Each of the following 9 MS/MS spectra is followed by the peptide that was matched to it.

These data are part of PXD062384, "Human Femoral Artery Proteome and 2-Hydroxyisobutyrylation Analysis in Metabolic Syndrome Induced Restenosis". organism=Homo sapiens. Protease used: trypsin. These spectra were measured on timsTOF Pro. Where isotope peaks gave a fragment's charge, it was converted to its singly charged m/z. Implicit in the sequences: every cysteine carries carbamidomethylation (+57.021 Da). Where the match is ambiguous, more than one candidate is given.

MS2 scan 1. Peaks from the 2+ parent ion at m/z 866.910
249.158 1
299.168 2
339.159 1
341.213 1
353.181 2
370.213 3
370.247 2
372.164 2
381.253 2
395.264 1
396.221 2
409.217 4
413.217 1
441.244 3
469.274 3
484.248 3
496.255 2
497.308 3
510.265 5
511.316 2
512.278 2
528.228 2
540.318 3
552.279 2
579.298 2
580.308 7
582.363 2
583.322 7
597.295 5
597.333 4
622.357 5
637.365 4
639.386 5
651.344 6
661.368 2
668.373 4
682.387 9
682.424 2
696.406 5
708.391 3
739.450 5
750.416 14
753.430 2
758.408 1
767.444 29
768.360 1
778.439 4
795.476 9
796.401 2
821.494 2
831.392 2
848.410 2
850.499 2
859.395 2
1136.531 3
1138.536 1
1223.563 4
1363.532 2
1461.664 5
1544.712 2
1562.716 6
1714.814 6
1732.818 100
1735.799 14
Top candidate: AVTHTSPEDVSFAESR, 90%
Observed mass: 1731.805 Da
Interpreted peaks:
  1136.531 y10
  1223.563 y11 +S
  1461.664 y13 +HT
  1562.716 y14 +T
  831.392 y15^2 +V
  409.217 b4
  510.265 b5 +T
  597.295 b6 +S
  1544.712 y14-H2O
  579.298 b6-H2O
  1732.818 precursor

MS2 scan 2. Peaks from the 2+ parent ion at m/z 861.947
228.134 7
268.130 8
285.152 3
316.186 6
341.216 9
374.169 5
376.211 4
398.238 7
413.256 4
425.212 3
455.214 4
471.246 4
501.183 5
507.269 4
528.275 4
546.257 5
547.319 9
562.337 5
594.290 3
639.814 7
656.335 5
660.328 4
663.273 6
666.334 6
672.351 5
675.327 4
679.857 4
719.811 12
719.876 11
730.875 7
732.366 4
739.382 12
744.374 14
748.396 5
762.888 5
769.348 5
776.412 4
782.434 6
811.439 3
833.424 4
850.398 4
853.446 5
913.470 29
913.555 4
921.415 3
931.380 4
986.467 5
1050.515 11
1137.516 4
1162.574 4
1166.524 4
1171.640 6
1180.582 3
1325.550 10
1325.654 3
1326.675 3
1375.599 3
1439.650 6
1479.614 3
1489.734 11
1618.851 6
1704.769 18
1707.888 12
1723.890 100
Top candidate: NLGLFQHHDAITGTAK, 90%
Observed mass: 1721.879 Da
Interpreted peaks:
  776.412 y8
  913.470 y9 +H
  1325.654 y12 +FQH
  719.876 y13^2 +L
  228.134 b2 +NL
  285.152 b3 +G
  398.238 b4 +L
  739.382 y14-H2O^2
  268.130 b3-NH3
  528.275 b5-NH3
  656.335 b6-NH3
  744.374 b14-H2O^2

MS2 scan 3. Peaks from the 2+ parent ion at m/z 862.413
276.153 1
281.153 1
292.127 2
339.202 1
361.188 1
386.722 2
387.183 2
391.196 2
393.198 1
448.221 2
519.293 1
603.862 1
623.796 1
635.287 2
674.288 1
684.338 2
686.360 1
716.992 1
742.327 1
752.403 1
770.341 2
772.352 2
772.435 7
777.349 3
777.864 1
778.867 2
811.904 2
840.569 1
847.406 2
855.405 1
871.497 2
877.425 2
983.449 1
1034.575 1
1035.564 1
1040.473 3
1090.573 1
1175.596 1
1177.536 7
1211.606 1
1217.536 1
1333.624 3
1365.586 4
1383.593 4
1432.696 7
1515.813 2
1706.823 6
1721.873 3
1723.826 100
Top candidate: YQVGVHYELTEEEK, 99%
Observed mass: 1722.811 Da
Interpreted peaks:
  276.153 y2 +EK
  635.287 y5 +TEE
  877.425 y7 +EL
  1040.473 y8 +Y
  1177.536 y9 +H
  1333.624 y11 +GV
  1432.696 y12 +V
  292.127 b2 +YQ
  391.196 b3 +V
  448.221 b4 +G
  684.338 b6 +VH
  847.406 b7 +Y
  387.183 y3-H2O

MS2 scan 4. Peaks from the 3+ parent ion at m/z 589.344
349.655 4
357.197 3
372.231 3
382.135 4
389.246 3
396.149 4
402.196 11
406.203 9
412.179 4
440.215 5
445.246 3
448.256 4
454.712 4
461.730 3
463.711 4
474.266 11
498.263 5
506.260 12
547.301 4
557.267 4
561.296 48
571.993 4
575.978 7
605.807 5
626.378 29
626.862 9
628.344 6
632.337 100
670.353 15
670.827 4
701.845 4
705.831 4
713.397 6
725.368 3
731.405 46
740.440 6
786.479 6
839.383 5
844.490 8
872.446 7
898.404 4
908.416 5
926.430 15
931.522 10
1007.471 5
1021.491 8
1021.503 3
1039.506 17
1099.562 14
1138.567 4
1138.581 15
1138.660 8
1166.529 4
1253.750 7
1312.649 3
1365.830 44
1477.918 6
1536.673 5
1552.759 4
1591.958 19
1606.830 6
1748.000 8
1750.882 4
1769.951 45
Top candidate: SSNLIILEEHLKNKK, 90%
Observed mass: 1765.010 Da
Interpreted peaks:
  389.246 y3 +NKK
  1138.660 y9
  626.378 y10^2 +I
  1477.918 y12 +LI
  1591.958 y13 +N
  402.196 b4
  372.231 y3-NH3
  498.263 b5-NH3

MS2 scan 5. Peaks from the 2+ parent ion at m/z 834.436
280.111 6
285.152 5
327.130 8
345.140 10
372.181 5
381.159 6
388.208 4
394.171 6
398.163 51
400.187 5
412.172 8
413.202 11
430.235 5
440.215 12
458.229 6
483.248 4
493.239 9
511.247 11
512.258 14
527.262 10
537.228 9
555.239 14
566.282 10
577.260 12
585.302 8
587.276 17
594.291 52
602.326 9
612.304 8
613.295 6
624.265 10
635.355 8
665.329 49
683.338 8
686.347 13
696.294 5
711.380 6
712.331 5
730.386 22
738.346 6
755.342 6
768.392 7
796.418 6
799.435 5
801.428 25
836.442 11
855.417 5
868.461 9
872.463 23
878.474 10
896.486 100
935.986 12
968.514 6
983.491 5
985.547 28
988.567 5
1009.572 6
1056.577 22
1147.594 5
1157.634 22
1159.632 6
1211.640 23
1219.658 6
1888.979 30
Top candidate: (-17.03)-QSAQLTALAAQQQAAGK, 99%
Observed mass: 1666.857 Da
Interpreted peaks:
  602.326 y6
  730.386 y7 +Q
  801.428 y8 +A
  872.463 y9 +A
  985.547 y10 +L
  1056.577 y11 +A
  1157.634 y12 +T
  398.163 b4
  511.247 b5 +L
  612.304 b6 +T
  683.338 b7 +A
  796.418 b8 +L
  585.302 y6-NH3
  855.417 y9-NH3
  968.514 y10-NH3
  493.239 b5-H2O
  594.291 b6-H2O
  665.329 b7-H2O

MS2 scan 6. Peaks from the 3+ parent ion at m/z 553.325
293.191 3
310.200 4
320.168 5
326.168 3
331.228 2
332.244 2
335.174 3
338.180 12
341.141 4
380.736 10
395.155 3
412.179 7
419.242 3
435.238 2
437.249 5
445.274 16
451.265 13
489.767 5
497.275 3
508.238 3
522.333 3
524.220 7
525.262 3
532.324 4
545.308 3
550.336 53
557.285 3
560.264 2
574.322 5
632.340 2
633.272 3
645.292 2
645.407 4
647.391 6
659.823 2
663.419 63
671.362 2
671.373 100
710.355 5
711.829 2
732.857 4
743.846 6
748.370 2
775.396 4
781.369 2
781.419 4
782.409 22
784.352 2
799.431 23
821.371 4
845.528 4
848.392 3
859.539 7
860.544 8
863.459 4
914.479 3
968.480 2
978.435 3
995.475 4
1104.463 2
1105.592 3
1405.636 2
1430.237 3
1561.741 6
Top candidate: ISHLVLPVQPENALK, 99%
Observed mass: 1656.953 Da
Interpreted peaks:
  331.228 y3 +ALK
  445.274 y4 +N
  574.322 y5 +E
  671.373 y6 +P
  799.431 y7 +Q
  338.180 b3 +ISH
  451.265 b4 +L
  550.336 b5 +V
  663.419 b6 +L
  380.736 b7^2 +P
  859.539 b8 +V
  557.285 y5-NH3
  781.419 y7-H2O
  782.409 y7-NH3
  489.767 y9-NH3^2
  320.168 b3-H2O
  532.324 b5-H2O
  645.407 b6-H2O
  412.179 internal-PENA
  437.249 internal-SHLV
  525.262 internal-PENAL

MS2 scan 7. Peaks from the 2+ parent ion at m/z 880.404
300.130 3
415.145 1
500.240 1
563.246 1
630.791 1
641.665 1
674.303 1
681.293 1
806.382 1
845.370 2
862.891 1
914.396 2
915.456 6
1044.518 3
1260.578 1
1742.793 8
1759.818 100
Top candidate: NGQISSEEPKQEEER, 90%
Observed mass: 1758.793 Da
Interpreted peaks:
  915.456 y7
  1260.578 y10 +SEE
  630.791 y10^2
  674.303 y11^2 +S
  300.130 b3 +NGQ
  500.240 b5 +IS
  845.370 b8 +SEE
  1759.818 precursor

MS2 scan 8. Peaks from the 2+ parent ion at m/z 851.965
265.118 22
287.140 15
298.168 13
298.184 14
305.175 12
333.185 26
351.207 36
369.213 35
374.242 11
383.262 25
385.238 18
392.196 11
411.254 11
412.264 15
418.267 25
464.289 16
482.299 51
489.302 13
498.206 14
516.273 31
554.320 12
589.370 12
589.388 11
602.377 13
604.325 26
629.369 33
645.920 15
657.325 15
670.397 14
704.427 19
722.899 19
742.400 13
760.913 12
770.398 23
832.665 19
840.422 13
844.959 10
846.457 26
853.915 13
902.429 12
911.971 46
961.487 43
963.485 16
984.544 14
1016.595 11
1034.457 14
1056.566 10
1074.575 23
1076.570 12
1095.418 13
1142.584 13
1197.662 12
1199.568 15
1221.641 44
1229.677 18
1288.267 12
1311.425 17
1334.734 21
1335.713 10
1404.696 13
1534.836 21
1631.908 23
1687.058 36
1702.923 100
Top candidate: APSIIFIDELDAIGTK, 99%
Observed mass: 1701.915 Da
Interpreted peaks:
  418.267 y4
  489.302 y5 +A
  604.325 y6 +D
  846.457 y8 +EL
  961.487 y9 +D
  1074.575 y10 +I
  1221.641 y11 +F
  1334.734 y12 +I
  1534.836 y14 +SI
  1631.908 y15 +P
  369.213 b4
  482.299 b5 +I
  629.369 b6 +F
  1056.566 y10-H2O
  351.207 b4-H2O
  464.289 b5-H2O
  1702.923 precursor
  374.242 internal-IIF

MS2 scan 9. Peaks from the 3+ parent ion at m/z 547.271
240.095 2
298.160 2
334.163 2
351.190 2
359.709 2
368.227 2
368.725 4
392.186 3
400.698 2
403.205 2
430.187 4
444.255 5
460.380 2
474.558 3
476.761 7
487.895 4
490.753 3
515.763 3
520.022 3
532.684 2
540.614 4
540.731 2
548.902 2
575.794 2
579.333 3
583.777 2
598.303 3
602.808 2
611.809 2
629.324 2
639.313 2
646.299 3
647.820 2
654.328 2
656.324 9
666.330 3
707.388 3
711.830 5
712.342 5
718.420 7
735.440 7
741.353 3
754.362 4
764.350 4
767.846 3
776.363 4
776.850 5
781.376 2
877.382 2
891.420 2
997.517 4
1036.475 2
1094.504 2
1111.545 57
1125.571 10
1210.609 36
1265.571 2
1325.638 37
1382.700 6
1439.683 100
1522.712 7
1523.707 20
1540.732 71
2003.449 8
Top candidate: VTNDVCSEPLRGHR, 90%
Observed mass: 1638.791 Da
Interpreted peaks:
  735.440 y6
  368.227 y6^2
  1111.545 y9 +CSE
  1210.609 y10 +V
  1325.638 y11 +D
  1439.683 y12 +N
  1540.732 y13 +T
  351.190 y3-H2O
  718.420 y6-NH3
  359.709 y6-NH3^2
  1094.504 y9-NH3
  711.830 y12-NH3^2
  1522.712 y13-H2O
  1523.707 y13-NH3